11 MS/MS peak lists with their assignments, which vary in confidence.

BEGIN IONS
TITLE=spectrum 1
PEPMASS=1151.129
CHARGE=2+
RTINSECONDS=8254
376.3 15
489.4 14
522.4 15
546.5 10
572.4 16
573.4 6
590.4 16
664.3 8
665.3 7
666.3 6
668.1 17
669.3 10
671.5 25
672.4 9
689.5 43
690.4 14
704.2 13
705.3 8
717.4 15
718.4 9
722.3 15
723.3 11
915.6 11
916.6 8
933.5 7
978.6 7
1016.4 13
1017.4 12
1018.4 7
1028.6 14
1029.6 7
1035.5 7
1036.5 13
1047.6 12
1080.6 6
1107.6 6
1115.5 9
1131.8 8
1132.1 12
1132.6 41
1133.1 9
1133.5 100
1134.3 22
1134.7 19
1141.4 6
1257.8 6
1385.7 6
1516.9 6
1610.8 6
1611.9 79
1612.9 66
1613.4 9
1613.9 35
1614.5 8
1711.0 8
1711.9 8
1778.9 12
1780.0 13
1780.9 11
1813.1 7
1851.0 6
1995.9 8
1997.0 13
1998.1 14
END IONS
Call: unidentified
Observed mass: 2300.243 Da

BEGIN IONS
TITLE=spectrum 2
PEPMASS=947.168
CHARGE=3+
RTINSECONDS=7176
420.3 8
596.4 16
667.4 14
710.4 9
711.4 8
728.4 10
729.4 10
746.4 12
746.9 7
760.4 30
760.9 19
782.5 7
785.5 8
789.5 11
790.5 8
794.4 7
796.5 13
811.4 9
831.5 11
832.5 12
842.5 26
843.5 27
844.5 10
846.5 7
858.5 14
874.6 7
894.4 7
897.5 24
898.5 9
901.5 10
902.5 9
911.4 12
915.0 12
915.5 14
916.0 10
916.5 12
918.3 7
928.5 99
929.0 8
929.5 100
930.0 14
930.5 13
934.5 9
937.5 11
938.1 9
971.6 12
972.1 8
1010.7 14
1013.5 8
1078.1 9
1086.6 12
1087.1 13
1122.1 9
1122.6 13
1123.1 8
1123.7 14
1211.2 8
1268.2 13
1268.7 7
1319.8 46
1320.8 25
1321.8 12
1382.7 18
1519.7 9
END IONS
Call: (itraq8)-DQLQTFSEEHPVLLTEAPLNPR with an M+1 precursor (prob. 90%)
Chemical formula: C119[13C]7H200N33[15N]O40
Intensity explained: 33%
Observed mass: 2838.482 Da (M+1 peak)
Ions assigned: y5 = 596.4; y6 = 667.4; y7 = 796.5; y8 = 897.5; y9 = 1010.7; y10 = 1123.7; y12 = 1319.8; y16++ = 901.5; b1 = 420.3; b4 = 789.5; b9 = 1382.7; b10 = 1519.7; b10++ = 760.4; b13++ = 915.0; b14++ = 971.6; b16++ = 1086.6; b17++ = 1122.1; b12++ or y15++ = 858.5; y8 13C = 898.5; y12 13C = 1320.8

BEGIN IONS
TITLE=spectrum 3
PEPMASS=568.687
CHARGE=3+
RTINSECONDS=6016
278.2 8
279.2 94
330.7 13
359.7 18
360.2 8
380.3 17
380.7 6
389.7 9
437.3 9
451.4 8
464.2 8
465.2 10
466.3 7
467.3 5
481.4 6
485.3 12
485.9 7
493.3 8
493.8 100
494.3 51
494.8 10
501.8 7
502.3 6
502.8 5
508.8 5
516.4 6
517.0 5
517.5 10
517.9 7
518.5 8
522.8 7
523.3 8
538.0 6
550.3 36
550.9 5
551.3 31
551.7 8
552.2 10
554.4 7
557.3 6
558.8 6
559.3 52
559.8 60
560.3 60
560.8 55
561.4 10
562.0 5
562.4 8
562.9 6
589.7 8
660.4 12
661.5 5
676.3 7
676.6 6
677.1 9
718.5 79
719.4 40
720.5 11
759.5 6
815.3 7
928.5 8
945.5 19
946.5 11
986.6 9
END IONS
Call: K(itraq8)QVVNIPSFIVR (prob. 55%)
Observed mass: 1703.039 Da
Ions assigned: y6 = 718.5; y6++ = 359.7; y8 = 945.5; y9++ = 522.8; b3 = 660.4; b3++ = 330.7; b4 = 759.5; b4++ = 380.3; b5++ = 437.3; b6 = 986.6; b6++ = 493.8; y4-H2O = 516.4; b3 13C = 661.5; y6 13C = 719.4; y8 13C = 946.5

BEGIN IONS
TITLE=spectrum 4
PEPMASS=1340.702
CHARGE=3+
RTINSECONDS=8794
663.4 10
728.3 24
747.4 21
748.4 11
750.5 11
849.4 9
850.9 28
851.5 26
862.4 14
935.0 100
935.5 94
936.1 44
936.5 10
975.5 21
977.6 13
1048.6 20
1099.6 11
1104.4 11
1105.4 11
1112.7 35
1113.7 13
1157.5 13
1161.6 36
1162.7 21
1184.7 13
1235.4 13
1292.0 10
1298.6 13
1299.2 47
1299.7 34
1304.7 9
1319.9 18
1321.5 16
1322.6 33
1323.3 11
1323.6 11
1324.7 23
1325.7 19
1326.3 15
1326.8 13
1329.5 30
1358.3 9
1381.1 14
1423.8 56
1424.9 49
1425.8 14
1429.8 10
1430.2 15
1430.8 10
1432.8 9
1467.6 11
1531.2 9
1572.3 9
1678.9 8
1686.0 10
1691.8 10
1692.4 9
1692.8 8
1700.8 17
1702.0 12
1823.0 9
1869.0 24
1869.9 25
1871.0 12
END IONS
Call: (itraq8)-GSITSVQAIYVPADDLTDPAPATTFAHLDATTVLSR with an M+1 precursor (prob. 40%)
Observed mass: 4019.084 Da (M+1 peak)
Ions assigned: y7 = 747.4; y8 = 862.4; y9 = 975.5; y10 = 1112.7; y16 = 1700.8; y16++ = 850.9; y18 = 1869.0; y18++ = 935.0; y21++ = 1099.6; y22++ = 1157.5; y25++ = 1298.6; y27++ = 1429.8; b4 = 663.4; b5 = 750.5; b6 = 849.4; b7 = 977.6; b8 = 1048.6; b9 = 1161.6; b10 = 1324.7; b11 = 1423.8; b33++ = 1823.0; y32++ or a14 = 1678.9; y7 13C = 748.4; y10 13C = 1113.7; b9 13C = 1162.7; b10 13C = 1325.7; b11 13C = 1424.9; y16 13C = 1702.0; y18 13C = 1869.9

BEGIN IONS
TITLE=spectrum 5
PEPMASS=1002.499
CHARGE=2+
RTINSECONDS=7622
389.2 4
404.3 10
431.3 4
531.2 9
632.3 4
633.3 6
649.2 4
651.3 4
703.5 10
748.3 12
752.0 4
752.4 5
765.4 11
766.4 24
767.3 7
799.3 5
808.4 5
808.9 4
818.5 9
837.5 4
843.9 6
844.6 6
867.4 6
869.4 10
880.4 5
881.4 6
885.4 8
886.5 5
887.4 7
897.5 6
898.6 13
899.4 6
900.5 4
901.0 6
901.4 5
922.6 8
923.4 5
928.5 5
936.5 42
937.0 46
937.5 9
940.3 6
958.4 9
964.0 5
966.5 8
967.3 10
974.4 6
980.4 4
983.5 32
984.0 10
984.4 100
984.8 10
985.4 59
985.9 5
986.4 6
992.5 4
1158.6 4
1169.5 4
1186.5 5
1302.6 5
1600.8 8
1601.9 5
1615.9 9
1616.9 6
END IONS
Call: (itraq8)-VWLDPNETNEIANAN (prob. 80%)
Observed mass: 2002.983 Da
Ions assigned: y4 = 389.2; y11 = 1186.5; y14 = 1600.8; b1 = 404.3; b3 = 703.5; b4 = 818.5; b7 = 1158.6; b11 = 1615.9; y9-NH3 = 958.4; y11-NH3 = 1169.5; b5-H2O = 897.5; b5-NH3 = 898.6; b5-NH3 13C = 899.4; y14 13C = 1601.9; b11 13C = 1616.9

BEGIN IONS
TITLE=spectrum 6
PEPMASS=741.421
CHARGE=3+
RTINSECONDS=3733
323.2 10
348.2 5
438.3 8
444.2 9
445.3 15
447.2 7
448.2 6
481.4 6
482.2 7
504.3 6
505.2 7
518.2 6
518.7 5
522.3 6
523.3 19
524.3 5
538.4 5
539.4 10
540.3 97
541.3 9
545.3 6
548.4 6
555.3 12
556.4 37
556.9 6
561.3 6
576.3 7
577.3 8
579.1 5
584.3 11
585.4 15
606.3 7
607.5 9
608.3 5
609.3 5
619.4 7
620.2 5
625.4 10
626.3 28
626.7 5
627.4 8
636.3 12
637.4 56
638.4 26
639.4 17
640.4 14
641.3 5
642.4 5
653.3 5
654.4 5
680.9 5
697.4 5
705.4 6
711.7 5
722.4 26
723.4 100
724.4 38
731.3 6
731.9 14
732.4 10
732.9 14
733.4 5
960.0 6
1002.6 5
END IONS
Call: unidentified
Observed mass: 2221.241 Da

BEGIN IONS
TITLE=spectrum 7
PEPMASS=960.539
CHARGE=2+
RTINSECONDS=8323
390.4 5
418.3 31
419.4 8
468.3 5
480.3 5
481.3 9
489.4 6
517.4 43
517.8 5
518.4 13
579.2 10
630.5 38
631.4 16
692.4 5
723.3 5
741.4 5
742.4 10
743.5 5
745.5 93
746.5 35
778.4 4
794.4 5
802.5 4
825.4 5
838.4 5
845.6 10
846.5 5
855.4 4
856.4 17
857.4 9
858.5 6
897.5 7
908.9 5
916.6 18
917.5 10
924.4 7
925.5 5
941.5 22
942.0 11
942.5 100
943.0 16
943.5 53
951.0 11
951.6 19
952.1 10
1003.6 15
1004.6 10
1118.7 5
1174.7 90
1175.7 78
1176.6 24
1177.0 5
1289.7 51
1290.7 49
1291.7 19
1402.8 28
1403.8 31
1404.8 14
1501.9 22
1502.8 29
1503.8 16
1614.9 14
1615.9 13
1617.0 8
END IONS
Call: (itraq8)-LVIN(deam)GN(deam)PITIFQER (prob. 55%) / (itraq8)-LVIN(deam)GNPITIFQER with an M+1 precursor (prob. 20%) / (itraq8)-LVIN(deam)GNPITIFQ(deam)ER (prob. 20%)
Observed mass: 1919.063 Da
Ions assigned (best match): y4 = 579.2; y5 = 692.4; y8 = 1003.6; y9 = 1118.7; y10 = 1175.7; y11 = 1290.7; y12 = 1403.8; y13 = 1502.8; b1 = 418.3; b2 = 517.4; b3 = 630.5; b4 = 745.5; b5 = 802.5; b6 = 917.5; b12 = 1617.0; a1 = 390.4; a2 = 489.4; precursor-H2O++ = 951.6; b1 13C = 419.4; b3 13C = 631.4; b4 13C = 746.5; y8 13C = 1004.6; y10 13C = 1176.6; y11 13C = 1291.7; y12 13C = 1404.8; y13 13C = 1503.8

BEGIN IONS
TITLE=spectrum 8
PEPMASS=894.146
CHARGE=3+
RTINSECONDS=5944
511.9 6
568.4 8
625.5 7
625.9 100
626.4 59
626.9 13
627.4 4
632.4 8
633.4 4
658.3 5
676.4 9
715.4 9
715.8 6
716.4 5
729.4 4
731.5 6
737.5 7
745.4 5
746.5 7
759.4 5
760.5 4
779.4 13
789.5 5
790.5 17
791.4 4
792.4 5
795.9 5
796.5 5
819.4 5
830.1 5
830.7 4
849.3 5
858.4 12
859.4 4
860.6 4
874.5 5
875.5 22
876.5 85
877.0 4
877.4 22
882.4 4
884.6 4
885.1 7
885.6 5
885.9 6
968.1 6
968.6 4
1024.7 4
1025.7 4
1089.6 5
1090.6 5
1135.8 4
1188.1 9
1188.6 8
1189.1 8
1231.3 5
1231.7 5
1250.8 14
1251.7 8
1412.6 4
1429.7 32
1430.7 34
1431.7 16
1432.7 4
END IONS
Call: (itraq8)-K(itraq8)VWLDPNETNEIANANSR with an M+1 precursor (prob. 55%) / (itraq8)-K(itraq8)VWLDPNETNEIAN(deam)ANSR (prob. 15%) / (itraq8)-K(itraq8)VWLDPNETNEIANAN(deam)SR (prob. 10%)
Observed mass: 2679.416 Da (M+1 peak)
Ions assigned (best match): y6 = 632.4; y7 = 745.4; y8 = 874.5; y10 = 1089.6; y13 = 1429.7; y13++ = 715.4; b1 = 737.5; b4 = 1135.8; b4++ = 568.4; b5 = 1250.8; b5++ = 625.9; b11++ = 968.1; b12++ = 1024.7; b5 13C = 1251.7; y13 13C = 1430.7

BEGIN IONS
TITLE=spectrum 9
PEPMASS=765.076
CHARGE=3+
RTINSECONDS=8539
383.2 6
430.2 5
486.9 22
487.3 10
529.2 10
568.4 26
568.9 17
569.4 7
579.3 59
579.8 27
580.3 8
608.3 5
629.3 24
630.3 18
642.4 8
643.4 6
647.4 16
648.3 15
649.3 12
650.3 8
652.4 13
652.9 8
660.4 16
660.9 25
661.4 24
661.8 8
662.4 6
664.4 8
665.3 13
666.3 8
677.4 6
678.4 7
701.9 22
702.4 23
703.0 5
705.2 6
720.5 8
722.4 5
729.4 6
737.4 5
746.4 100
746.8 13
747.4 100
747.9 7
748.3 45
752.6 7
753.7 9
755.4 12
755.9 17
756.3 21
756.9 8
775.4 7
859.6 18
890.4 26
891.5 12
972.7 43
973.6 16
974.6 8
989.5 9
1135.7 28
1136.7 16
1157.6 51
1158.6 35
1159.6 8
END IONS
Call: (itraq8)-AIAELGIYPAVDPLDSTSR with an M+1 precursor (prob. 35%)
Observed mass: 2292.206 Da (M+1 peak)
Ions assigned: y6 = 678.4; y7 = 775.4; y8 = 890.4; y9 = 989.5; y11 = 1157.6; y11++ = 579.3; y12++ = 660.9; y14++ = 746.4; b6 = 859.6; b7 = 972.7; b8 = 1135.7; b11++ = 701.9; y6-H2O = 660.4; y8 13C = 891.5; b7 13C = 973.6; b8 13C = 1136.7; y11 13C = 1158.6

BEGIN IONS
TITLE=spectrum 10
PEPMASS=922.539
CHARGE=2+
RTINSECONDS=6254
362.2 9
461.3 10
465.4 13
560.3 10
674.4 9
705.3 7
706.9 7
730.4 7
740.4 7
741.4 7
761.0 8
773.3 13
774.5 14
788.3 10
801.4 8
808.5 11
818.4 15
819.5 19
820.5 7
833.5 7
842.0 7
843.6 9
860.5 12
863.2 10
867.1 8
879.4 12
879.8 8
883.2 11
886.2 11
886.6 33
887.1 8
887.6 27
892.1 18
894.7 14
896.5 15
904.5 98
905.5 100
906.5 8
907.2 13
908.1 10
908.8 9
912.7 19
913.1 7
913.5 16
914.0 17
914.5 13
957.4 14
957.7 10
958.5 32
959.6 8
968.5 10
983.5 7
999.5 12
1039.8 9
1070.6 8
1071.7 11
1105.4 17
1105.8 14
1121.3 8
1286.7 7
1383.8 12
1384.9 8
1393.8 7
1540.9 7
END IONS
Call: (itraq8)-GVVNVLPGSGSLVGQR with an M+1 precursor (prob. 99%)
Chemical formula: C73[13C]7H139N24[15N]O24
Intensity explained: 15%
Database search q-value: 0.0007
Observed mass: 1843.063 Da (M+1 peak)
Ions assigned: y9 = 860.5; y10 = 957.4; y11 = 1070.6; b1 = 362.2; b2 = 461.3; b3 = 560.3; b4 = 674.4; b5 = 773.3; b6 = 886.6; b7 = 983.5; b14 = 1540.9; precursor-H2O++ = 913.1

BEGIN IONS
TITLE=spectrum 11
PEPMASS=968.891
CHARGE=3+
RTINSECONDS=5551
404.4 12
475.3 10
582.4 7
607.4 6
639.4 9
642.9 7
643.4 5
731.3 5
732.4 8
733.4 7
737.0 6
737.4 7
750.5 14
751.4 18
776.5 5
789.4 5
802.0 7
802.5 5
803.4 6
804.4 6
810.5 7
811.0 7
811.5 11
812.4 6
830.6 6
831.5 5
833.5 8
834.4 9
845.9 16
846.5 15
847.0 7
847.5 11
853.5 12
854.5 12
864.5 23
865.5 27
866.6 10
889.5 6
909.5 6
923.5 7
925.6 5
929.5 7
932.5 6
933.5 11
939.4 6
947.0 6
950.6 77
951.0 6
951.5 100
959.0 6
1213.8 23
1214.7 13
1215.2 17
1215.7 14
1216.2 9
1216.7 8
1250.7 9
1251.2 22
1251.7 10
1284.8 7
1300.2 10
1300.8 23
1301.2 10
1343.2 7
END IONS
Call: (itraq8)-VAPEEHPVLLTEAPLNPK(itraq8)ANR with an M+1 precursor (prob. 90%)
Chemical formula: C116[13C]14H215N35[15N]2O37
Intensity explained: 33%
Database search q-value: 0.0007
Observed mass: 2903.651 Da (M+1 peak)
Ions assigned: y5 = 889.5; y8 = 1213.8; y8++ = 607.4; y9 = 1284.8; y19++ = 1215.2; y20++ = 1251.2; y20+++ = 834.4; b1 = 404.4; b2 = 475.3; b5 = 830.6; b8++ = 582.4; b13++ = 845.9; b15++ = 951.5; y8 13C = 1214.7

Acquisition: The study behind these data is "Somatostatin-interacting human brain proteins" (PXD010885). The biological material was derived from Homo sapiens. Affinity capture interactome study identifying human brain proteins that bind somatostatin. Biotinylated SST28, SST14 and a truncated control peptide (SST14Δ7–10) were used as baits on streptavidin beads with frontal lobe extracts from three non-dementia brains; eluates were iTRAQ 8-plex labelled and pooled for relative quantitation. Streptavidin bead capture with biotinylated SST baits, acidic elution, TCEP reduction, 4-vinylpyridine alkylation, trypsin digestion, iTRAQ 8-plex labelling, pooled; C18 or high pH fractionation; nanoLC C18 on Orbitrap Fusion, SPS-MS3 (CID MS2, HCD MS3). Sample conditions: material: brain frontal lobe extract; clinical group: non-dementia postmortem; extract: streptavidin affinity capture eluate with biotinylated somatostatin peptide baits; mixed baits: SST28, SST14, SST14Δ7–10 control. The proteins were cleaved with trypsin. Measured on Orbitrap Fusion ETD (CID). Fragments were measured at unit resolution, so match them within 0.5 m/z.